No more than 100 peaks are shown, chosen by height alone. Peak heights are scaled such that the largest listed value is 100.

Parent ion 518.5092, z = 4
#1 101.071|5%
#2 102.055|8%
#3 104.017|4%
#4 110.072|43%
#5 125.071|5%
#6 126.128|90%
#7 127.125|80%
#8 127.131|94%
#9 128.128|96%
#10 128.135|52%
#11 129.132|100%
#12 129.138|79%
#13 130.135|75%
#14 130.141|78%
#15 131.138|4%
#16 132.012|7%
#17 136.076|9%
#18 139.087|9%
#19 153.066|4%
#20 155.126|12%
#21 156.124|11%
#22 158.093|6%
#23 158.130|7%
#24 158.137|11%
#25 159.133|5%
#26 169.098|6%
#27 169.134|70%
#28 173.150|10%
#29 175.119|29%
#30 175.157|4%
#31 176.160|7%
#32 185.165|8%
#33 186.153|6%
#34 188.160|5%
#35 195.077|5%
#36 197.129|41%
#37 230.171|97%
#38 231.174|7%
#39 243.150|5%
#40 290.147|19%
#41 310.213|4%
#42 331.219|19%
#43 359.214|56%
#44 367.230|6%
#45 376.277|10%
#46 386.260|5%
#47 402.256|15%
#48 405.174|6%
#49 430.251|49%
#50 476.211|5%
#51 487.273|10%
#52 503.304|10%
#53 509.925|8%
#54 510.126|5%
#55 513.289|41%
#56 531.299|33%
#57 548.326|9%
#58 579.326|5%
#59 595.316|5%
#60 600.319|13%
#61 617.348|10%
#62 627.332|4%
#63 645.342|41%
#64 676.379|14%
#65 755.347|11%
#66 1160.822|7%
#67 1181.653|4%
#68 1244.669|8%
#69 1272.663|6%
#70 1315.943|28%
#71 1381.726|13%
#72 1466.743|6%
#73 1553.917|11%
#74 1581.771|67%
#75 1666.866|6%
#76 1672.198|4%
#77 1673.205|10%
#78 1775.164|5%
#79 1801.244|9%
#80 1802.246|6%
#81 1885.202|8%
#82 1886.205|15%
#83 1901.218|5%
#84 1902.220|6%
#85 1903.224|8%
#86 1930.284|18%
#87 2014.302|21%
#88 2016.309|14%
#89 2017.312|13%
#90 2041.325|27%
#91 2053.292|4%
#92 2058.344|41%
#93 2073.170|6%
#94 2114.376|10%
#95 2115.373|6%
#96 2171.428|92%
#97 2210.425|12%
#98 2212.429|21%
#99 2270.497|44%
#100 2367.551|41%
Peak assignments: 129.132 tag reporter, 230.171 cleaved tag, 128.128 tag reporter, 127.131 tag reporter, 126.128 tag reporter, 127.125 tag reporter, 129.138 tag reporter, 130.141 tag reporter, 130.135 tag reporter, 128.135 tag reporter, 110.072 H immonium, 175.119 y1, 676.379 y6, 755.347 b4, 136.076 Y immonium, 231.174 cleaved tag 13C, 158.093 y1-NH3, 367.230 b1, 595.316 b3, 579.326 y5, 131.138 tag reporter
Rank 1: [TMT6plex]-HNNC[Carbamidomethyl]MASHLTPAVYAR
Conf.: 0.90
Chemical formula: C85[13C]4H140N27[15N]O25S2
Precursor error: -0.6 ppm
Explained intensity: 44%
Protein: Creatine kinase U-type, mitochondrial (CKMT1A, P12532)
Position in protein: 59-74
Organism: Homo sapiens
Order taken from the database: M5-T10, A12-A15

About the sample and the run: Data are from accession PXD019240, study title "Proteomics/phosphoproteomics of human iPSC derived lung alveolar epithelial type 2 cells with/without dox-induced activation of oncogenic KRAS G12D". Sample from Homo sapiens. Protease: trypsin. The measurements were made on Q Exactive HF-X. Processing: isotope clusters collapsed and converted to charge 1; other peaks left as measured.